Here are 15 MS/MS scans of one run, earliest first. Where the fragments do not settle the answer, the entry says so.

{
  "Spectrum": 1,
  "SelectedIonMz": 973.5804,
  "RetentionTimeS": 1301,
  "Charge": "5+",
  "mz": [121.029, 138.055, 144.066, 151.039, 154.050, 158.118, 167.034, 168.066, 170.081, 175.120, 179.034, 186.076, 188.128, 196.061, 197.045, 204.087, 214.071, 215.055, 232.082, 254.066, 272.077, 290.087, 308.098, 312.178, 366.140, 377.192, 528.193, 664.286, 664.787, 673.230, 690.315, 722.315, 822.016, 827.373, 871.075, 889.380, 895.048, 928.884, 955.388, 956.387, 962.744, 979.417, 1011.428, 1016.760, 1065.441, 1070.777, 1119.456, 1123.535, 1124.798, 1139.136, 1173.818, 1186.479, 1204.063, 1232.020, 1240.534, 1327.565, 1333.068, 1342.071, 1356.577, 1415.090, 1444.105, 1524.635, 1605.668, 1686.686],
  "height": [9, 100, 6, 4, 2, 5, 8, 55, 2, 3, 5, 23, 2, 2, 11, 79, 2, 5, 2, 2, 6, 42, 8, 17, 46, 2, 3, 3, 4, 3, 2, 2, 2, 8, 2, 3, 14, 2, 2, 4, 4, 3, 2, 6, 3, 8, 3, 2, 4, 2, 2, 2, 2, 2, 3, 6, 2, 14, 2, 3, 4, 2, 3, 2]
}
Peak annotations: none
Hits: none found

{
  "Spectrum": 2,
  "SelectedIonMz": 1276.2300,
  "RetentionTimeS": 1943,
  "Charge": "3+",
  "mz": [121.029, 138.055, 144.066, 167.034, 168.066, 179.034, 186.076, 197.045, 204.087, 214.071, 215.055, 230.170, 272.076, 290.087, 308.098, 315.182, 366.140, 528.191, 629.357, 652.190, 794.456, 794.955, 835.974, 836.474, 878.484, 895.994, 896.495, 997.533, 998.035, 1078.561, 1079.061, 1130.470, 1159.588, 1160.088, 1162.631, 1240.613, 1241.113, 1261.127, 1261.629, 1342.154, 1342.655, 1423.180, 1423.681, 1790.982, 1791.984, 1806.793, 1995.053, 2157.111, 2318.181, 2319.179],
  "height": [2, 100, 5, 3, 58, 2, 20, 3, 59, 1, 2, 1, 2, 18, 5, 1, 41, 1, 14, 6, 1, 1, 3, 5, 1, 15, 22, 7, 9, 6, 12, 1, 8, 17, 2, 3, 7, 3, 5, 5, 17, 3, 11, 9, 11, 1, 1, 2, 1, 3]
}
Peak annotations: none
Hits: none found

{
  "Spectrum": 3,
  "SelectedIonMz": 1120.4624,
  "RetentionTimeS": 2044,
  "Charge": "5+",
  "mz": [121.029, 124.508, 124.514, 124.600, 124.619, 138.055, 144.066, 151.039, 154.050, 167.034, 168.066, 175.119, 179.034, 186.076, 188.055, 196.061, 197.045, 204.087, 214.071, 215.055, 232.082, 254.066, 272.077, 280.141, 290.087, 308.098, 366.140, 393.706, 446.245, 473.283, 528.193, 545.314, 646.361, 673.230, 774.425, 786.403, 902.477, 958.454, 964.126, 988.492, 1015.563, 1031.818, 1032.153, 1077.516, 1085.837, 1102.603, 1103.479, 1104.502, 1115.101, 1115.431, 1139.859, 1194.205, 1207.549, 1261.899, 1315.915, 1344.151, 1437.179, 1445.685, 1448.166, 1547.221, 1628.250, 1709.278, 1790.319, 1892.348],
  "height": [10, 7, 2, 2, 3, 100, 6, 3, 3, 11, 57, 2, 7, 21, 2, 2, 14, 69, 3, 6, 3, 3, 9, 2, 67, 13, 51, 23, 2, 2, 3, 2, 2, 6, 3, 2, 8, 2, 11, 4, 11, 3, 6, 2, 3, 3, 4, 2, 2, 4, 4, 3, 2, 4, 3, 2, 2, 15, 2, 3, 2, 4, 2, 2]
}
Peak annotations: none
Hits: no confident match

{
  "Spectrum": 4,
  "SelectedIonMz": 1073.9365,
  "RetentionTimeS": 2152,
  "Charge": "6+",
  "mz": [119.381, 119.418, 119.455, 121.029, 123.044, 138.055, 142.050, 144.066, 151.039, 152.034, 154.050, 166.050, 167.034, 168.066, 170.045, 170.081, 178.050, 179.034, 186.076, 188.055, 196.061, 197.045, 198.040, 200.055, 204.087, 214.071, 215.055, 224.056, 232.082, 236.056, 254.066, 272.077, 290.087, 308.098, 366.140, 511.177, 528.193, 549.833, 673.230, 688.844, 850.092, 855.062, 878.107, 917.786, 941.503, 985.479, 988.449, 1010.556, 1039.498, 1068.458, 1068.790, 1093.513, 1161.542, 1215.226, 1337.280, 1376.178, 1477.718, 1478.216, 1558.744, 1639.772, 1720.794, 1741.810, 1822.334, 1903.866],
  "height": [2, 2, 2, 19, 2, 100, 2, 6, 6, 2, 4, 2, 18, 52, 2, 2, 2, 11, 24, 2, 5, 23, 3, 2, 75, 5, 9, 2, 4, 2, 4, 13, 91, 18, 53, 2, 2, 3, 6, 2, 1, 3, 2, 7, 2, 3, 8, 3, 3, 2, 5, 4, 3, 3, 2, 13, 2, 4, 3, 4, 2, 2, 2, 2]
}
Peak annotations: none
Hits: unidentified

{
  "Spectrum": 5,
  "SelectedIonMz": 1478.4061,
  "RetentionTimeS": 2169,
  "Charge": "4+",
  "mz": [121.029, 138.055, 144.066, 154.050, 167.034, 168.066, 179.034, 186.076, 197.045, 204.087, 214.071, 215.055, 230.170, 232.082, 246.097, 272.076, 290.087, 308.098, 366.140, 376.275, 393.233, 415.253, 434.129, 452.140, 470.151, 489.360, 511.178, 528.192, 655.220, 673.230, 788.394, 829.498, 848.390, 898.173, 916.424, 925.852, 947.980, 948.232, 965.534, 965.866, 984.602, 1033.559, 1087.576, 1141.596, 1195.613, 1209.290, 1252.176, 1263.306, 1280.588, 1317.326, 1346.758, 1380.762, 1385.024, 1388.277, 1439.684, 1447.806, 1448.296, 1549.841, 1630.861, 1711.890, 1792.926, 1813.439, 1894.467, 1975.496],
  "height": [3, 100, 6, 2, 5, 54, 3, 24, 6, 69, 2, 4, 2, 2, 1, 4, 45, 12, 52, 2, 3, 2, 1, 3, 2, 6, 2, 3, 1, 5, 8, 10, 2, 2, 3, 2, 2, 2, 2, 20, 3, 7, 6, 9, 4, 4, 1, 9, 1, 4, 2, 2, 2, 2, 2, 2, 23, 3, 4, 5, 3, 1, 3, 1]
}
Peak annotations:
- oxonium HexNAc fragment, 138.055
- oxonium HexNAc fragment, 144.066
- oxonium HexNAc-2H2O, 168.066
- oxonium HexNAc-H2O, 186.076
- oxonium HexNAc, 204.087
- whole tag, 230.170
- oxonium NeuGc-H2O, 290.087
- oxonium NeuGc, 308.098
- oxonium HexHexNAc, 366.140
- y(1), 376.275
- b(1), 393.233
- y(6)²⁺, 415.253
- y(2), 489.360
- oxonium Hex2HexNAc, 528.192
- y(6), 829.498
- Y0³⁺, 898.173
- Y1³⁺, 965.866
- b(4), 984.602
- Y2³⁺, 1033.559
- Y3³⁺, 1087.576
- Y4³⁺, 1141.596
- Y5³⁺, 1195.613
- Y0²⁺, 1346.758
- Y1²⁺, 1448.296
- Y2²⁺, 1549.841
- Y3²⁺, 1630.861
- Y4²⁺, 1711.890
- Y5²⁺, 1792.926
Hits:
1. [TMT6plex]-YPHK[TMT6plex]PEIN[Glycan:HexNAc5Hex6NeuGc4]STTHPGADLK[TMT6plex] with an M+2 precursor [highly likely]

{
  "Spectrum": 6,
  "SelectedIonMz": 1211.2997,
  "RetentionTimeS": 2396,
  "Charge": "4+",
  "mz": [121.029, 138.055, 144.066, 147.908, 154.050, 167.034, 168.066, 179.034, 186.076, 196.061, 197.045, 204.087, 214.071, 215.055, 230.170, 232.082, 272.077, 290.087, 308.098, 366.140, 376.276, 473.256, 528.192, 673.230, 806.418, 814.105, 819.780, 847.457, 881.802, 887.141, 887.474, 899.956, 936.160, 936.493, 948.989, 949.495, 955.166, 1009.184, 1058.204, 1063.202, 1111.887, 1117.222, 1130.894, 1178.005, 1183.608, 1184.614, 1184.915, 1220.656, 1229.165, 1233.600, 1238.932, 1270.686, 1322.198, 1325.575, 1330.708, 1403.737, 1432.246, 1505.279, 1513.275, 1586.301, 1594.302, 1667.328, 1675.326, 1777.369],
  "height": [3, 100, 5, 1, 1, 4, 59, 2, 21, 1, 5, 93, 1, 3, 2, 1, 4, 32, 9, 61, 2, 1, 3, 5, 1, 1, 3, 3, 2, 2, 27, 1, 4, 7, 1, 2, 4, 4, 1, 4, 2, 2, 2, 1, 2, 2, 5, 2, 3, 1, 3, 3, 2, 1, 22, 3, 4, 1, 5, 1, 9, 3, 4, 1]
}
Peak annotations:
- oxonium HexNAc fragment, 138.055
- oxonium HexNAc fragment, 144.066
- oxonium HexNAc-2H2O, 168.066
- oxonium HexNAc-H2O, 186.076
- oxonium HexNAc, 204.087
- whole tag, 230.170
- oxonium NeuGc-H2O, 290.087
- oxonium NeuGc, 308.098
- oxonium HexHexNAc, 366.140
- y(1), 376.276
- b(2), 473.256
- oxonium Hex2HexNAc, 528.192
- b(12)²⁺, 806.418
- Y0³⁺, 819.780
- Y1³⁺, 887.474
- Y1+Fuc³⁺, 936.160
- Y1+Fuc³⁺ 13C, 936.493
- b(14)²⁺, 948.989
- b(14)²⁺ 13C, 949.495
- Y2³⁺, 955.166
- Y3³⁺, 1009.184
- Y4³⁺, 1063.202
- Y5³⁺, 1117.222
- Y0²⁺, 1229.165
- y(9)-H2O, 1270.686
- Y1²⁺, 1330.708
- Y1+Fuc²⁺, 1403.737
- Y2²⁺, 1432.246
- Y2+Fuc²⁺, 1505.279
- Y3²⁺, 1513.275
- Y4²⁺, 1594.302
- Y5²⁺, 1675.326
Hits:
1. [TMT6plex]-ENPEQSRVTINNWVAN[Glycan:HexNAc4Hex5Fuc1NeuGc2]K[TMT6plex] with an M+2 precursor [highly likely]

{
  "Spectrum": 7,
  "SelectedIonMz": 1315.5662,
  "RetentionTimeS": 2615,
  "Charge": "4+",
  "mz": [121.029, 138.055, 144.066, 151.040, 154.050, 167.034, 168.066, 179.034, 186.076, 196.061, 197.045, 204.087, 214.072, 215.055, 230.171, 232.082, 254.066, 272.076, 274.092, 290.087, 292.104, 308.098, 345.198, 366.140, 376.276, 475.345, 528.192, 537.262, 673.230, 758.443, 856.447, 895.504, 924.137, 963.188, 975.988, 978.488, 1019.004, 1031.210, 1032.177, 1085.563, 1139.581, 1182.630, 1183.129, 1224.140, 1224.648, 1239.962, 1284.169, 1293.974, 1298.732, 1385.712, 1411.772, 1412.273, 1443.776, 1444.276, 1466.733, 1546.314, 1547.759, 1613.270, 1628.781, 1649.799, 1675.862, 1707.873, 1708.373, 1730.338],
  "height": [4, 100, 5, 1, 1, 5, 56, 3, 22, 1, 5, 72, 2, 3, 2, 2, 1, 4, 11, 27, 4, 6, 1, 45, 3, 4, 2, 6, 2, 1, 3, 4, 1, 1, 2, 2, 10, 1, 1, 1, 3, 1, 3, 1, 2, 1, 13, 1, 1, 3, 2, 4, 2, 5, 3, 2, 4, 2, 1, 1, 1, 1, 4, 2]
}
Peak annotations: none
Hits: not identified

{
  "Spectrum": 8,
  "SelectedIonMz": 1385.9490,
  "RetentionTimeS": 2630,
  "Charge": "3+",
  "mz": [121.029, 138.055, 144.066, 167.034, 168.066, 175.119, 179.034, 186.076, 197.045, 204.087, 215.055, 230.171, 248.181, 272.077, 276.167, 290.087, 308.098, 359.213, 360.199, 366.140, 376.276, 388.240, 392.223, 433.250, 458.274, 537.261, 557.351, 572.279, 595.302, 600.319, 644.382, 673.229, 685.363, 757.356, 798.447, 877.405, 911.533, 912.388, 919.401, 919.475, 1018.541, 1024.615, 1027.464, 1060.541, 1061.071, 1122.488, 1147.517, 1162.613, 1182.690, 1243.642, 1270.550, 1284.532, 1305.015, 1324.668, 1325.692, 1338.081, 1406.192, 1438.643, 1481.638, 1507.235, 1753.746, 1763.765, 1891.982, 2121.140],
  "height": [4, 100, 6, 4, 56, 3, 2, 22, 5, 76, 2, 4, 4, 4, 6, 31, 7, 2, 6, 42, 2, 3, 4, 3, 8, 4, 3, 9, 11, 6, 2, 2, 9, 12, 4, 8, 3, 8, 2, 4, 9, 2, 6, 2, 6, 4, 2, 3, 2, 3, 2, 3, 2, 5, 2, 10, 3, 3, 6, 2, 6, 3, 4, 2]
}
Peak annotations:
- oxonium HexNAc fragment, 138.055
- oxonium HexNAc fragment, 144.066
- oxonium HexNAc-2H2O, 168.066
- y(1), 175.119
- oxonium HexNAc-H2O, 186.076
- oxonium HexNAc, 204.087
- whole tag, 230.171
- oxonium NeuGc-H2O, 290.087
- oxonium NeuGc, 308.098
- y(3), 360.199
- oxonium HexHexNAc, 366.140
- y(5), 572.279
- y(6), 685.363
- y(7), 798.447
- y(8), 911.533
- y(9), 1024.615
- Y1²⁺, 1061.071
- Y2²⁺, 1162.613
- y(11), 1182.690
- Y3²⁺, 1243.642
- Y4²⁺, 1324.668
- Y1, 2121.140
Hits:
1. [TMT6plex]-YTGN[Glycan:HexNAc4Hex5NeuGc2]ASALLILPDQGR with an M+1 precursor [highly likely]

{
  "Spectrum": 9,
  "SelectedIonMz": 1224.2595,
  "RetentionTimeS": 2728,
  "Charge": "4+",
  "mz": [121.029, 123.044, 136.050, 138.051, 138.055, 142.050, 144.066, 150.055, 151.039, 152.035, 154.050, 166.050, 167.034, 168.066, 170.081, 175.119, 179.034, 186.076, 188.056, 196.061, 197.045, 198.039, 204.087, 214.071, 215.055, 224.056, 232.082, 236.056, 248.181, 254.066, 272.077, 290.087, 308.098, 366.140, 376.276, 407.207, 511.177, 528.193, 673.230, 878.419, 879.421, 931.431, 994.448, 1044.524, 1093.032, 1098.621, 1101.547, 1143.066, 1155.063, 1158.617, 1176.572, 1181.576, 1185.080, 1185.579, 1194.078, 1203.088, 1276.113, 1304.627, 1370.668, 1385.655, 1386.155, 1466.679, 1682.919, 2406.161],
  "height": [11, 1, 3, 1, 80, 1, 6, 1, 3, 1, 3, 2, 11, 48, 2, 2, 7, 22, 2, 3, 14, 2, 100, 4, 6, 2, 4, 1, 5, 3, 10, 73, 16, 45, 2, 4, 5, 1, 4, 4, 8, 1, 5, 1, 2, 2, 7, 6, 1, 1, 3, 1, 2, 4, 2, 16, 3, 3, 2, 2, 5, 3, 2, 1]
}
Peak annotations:
- oxonium HexNAc fragment, 138.055
- oxonium HexNAc fragment, 144.066
- oxonium HexNAc-2H2O, 168.066
- y(1), 175.119
- oxonium HexNAc-H2O, 186.076
- oxonium HexNAc, 204.087
- oxonium NeuGc-H2O, 290.087
- oxonium NeuGc, 308.098
- oxonium HexHexNAc, 366.140
- oxonium Hex2HexNAc, 528.193
- y(7), 931.431
- y(8), 1044.524
- Y0²⁺, 1101.547
- y(9), 1181.576
- Y1²⁺, 1203.088
- Y1+Fuc²⁺, 1276.113
- Y2²⁺, 1304.627
- Y3²⁺, 1385.655
- Y3²⁺ 13C, 1386.155
- Y4²⁺, 1466.679
Hits:
1. [TMT6plex]-N[Glycan:HexNAc4Hex5Fuc1NeuGc3]NSESFLHLYMYEVAR with an M+2 precursor [highly likely]

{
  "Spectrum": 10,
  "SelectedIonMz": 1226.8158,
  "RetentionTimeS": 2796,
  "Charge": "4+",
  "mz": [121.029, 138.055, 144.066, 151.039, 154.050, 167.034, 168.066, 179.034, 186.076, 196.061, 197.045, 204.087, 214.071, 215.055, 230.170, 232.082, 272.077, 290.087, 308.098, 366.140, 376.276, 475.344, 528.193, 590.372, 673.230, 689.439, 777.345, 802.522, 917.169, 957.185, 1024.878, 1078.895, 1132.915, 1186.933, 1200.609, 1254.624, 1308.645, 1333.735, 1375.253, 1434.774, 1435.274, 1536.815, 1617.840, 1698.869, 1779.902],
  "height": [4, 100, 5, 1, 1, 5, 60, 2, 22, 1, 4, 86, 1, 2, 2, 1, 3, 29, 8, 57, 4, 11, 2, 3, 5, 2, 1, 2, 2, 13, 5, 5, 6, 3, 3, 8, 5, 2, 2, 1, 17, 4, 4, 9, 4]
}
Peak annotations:
- oxonium HexNAc fragment, 138.055
- oxonium HexNAc fragment, 144.066
- oxonium HexNAc-2H2O, 168.066
- oxonium HexNAc-H2O, 186.076
- oxonium HexNAc, 204.087
- whole tag, 230.170
- oxonium NeuGc-H2O, 290.087
- oxonium NeuGc, 308.098
- oxonium HexHexNAc, 366.140
- y(1), 376.276
- y(2), 475.344
- oxonium Hex2HexNAc, 528.193
- y(3), 590.372
- y(4), 689.439
- y(5), 802.522
- Y1³⁺, 957.185
- Y2³⁺, 1024.878
- Y3³⁺, 1078.895
- Y4³⁺, 1132.915
- Y5³⁺, 1186.933
- Y0²⁺, 1333.735
- Y1²⁺, 1435.274
- Y2²⁺, 1536.815
- Y3²⁺, 1617.840
- Y4²⁺, 1698.869
- Y5²⁺, 1779.902
Hits:
1. [TMT6plex]-IN[Glycan:HexNAc4Hex5NeuGc2]VSYTGERPSSNMVIVDVK[TMT6plex] with an M+1 precursor [highly likely]

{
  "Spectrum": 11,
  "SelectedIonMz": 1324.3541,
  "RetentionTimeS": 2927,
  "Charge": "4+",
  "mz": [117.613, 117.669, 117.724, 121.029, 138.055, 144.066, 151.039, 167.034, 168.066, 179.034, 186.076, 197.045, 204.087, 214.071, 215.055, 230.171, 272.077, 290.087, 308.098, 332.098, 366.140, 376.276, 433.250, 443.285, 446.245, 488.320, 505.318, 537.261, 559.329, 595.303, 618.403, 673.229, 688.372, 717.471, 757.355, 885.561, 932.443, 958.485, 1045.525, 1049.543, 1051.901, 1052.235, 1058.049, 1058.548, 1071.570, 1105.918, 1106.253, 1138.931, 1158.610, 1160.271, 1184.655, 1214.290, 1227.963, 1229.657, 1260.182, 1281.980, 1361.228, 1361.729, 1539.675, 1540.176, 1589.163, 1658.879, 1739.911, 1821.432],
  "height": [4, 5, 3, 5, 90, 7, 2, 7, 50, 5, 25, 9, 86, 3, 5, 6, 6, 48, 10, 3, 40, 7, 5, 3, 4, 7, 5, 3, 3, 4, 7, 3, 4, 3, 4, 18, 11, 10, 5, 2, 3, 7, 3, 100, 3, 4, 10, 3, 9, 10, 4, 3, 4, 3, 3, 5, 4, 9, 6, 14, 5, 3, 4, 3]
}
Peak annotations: none
Hits: no peptide assigned

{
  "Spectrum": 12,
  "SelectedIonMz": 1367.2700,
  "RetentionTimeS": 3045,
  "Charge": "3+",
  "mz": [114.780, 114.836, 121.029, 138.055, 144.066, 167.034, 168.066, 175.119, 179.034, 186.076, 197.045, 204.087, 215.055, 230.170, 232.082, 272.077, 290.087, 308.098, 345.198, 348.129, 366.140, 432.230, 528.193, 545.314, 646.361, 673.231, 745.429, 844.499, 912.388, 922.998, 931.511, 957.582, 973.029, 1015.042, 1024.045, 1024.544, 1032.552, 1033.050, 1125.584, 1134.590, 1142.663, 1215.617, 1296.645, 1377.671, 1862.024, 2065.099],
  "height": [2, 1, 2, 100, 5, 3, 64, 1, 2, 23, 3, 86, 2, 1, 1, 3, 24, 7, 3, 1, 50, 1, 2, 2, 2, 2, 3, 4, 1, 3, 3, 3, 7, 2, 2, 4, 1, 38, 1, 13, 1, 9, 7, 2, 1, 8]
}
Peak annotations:
- oxonium HexNAc fragment, 138.055
- oxonium HexNAc fragment, 144.066
- oxonium HexNAc-2H2O, 168.066
- y(1), 175.119
- oxonium HexNAc-H2O, 186.076
- oxonium HexNAc, 204.087
- whole tag, 230.170
- oxonium NeuGc-H2O, 290.087
- oxonium NeuGc, 308.098
- b(1), 345.198
- oxonium HexHexNAc, 366.140
- b(2), 432.230
- oxonium Hex2HexNAc, 528.193
- b(3), 545.314
- b(4), 646.361
- b(5), 745.429
- b(6), 844.499
- Y0²⁺, 931.511
- b(7), 957.582
- Y1²⁺, 1033.050
- Y2²⁺, 1134.590
- b(9), 1142.663
- Y3²⁺, 1215.617
- Y4²⁺, 1296.645
- Y5²⁺, 1377.671
- Y0, 1862.024
- Y1, 2065.099
Hits:
1. [TMT6plex]-DSITVVLGQHFFN[Glycan:HexNAc4Hex5NeuGc2]R with an M+1 precursor [highly likely]

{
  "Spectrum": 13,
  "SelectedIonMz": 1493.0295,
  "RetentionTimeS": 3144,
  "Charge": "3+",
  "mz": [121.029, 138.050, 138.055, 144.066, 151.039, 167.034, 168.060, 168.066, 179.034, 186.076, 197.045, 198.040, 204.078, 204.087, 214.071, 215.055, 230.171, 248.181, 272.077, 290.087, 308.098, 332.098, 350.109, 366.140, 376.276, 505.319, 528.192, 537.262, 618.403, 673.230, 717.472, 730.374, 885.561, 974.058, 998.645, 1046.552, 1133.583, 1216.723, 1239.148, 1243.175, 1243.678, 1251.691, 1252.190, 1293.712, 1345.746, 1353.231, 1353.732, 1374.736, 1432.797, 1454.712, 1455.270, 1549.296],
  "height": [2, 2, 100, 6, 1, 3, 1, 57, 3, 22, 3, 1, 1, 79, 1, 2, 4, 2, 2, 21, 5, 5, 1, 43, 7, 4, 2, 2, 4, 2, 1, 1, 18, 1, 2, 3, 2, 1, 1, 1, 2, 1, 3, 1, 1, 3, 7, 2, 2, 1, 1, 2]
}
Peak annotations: none
Hits: unknown

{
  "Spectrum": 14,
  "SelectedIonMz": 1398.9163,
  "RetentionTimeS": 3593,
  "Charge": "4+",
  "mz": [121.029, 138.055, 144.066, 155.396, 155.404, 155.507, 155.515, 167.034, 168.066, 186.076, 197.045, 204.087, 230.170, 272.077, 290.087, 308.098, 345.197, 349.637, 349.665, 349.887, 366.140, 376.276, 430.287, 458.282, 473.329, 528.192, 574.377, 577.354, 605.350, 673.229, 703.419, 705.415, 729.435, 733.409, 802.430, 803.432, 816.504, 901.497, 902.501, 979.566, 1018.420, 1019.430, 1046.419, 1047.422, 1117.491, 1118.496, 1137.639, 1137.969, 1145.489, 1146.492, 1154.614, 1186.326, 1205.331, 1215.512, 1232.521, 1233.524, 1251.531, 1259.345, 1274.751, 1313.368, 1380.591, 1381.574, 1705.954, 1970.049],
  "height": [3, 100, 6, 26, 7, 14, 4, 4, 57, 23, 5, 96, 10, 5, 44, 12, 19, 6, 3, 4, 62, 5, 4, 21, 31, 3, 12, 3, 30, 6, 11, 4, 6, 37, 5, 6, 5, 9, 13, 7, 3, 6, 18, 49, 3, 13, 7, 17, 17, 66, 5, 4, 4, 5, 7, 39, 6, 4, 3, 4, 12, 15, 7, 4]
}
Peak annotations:
- oxonium HexNAc fragment, 138.055
- oxonium HexNAc fragment, 144.066
- oxonium HexNAc-2H2O, 168.066
- oxonium HexNAc-H2O, 186.076
- oxonium HexNAc, 204.087
- whole tag, 230.170
- oxonium HexHexNAc, 366.140
- y(1), 376.276
- y(2), 473.329
- oxonium Hex2HexNAc, 528.192
- y(3), 574.377
- y(4), 703.419
- b(5), 729.435
- y(5), 816.504
- y(6), 979.566
- Y1³⁺, 1137.639
- Y1³⁺ 13C, 1137.969
- Y1+Fuc³⁺, 1186.326
- Y2³⁺, 1205.331
- Y3³⁺, 1259.345
- y(9), 1274.751
- Y4³⁺, 1313.368
- Y1²⁺, 1705.954
Hits:
1. [TMT6plex]-VVSVDISFRPLNETFPVVYIETPK[TMT6plex] with an N-glycan of about 2385 Da, composition not settled [highly likely]

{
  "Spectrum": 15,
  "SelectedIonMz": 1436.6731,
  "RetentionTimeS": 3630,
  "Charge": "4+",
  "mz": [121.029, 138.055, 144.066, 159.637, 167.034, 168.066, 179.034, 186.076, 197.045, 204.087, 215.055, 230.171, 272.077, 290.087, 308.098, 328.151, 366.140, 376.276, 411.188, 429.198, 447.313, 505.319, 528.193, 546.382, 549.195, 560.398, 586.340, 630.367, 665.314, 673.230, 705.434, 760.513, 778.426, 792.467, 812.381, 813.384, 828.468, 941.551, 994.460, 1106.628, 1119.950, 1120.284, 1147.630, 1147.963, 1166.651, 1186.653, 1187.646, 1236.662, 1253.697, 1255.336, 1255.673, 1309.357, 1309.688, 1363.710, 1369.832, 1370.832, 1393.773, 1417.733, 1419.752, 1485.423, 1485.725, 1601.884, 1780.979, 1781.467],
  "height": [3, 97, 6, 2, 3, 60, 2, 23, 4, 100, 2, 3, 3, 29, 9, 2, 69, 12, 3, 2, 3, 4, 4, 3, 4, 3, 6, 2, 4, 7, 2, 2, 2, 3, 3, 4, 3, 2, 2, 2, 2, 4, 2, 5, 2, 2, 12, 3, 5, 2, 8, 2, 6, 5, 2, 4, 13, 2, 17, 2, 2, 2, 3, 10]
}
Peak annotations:
- oxonium HexNAc fragment, 138.055
- oxonium HexNAc fragment, 144.066
- oxonium HexNAc-2H2O, 168.066
- oxonium HexNAc-H2O, 186.076
- oxonium HexNAc, 204.087
- whole tag, 230.171
- oxonium HexHexNAc, 366.140
- y(1), 376.276
- y(2), 505.319
- oxonium Hex2HexNAc, 528.193
- b(3), 586.340
- y(4), 705.434
- y(5), 792.467
- b(5), 828.468
- b(6), 941.551
- y(8), 1106.628
- Y0³⁺, 1119.950
- Y0³⁺ 13C, 1120.284
- b(9), 1186.653
- Y1³⁺, 1187.646
- y(9)-NH3, 1236.662
- y(9), 1253.697
- Y2³⁺, 1255.336
- Y2³⁺ 13C, 1255.673
- Y3³⁺, 1309.357
- Y3³⁺ 13C, 1309.688
Hits:
1. [TMT6plex]-LQDLEITGSPVSNLSAHIFSNLSSLEK[TMT6plex], glycosylated (about 2385 Da of glycan, composition uncertain), taking the precursor as the M+1 isotope peak [highly likely]

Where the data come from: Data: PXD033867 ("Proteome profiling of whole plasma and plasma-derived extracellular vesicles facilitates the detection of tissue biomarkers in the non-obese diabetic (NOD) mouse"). Sample species: Mus musculus. Plasma from pre-diabetic NOD mice (a type 1 diabetes model) was profiled as whole depleted plasma and as plasma-derived extracellular vesicle fractions. The aim was to test whether parallel analysis increases proteome depth and helps find tissue-enriched proteins. Proteins were digested with trypsin. Instrument = Q Exactive HF; fragmentation = HCD.